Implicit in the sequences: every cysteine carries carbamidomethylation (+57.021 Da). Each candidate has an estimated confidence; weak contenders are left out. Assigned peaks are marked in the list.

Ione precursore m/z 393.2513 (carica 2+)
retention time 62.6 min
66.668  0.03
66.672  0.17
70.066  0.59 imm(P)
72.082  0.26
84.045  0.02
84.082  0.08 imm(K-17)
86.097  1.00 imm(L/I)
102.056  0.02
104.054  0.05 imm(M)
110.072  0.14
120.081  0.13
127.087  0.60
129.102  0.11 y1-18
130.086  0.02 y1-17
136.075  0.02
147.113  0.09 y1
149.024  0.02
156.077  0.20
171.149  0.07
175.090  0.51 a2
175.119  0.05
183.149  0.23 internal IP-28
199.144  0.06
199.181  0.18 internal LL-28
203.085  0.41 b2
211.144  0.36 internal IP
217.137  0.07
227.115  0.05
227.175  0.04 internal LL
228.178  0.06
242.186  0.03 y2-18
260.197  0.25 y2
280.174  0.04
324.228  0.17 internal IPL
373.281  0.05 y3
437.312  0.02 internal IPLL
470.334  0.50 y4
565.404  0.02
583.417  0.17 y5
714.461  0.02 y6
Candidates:
  AMIPLLK, 99%
Error: -0.0 ppm; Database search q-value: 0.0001; Protein match: Peroxisomal trans-2-enoyl-CoA reductase (MXAN_0078, Q1DG62); Precursor neutral mass: 784.488 Da

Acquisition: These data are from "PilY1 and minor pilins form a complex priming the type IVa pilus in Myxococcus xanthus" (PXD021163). The material is from Myxococcus xanthus DK 1622. The digestion used trypsin. These spectra were measured on Q Exactive.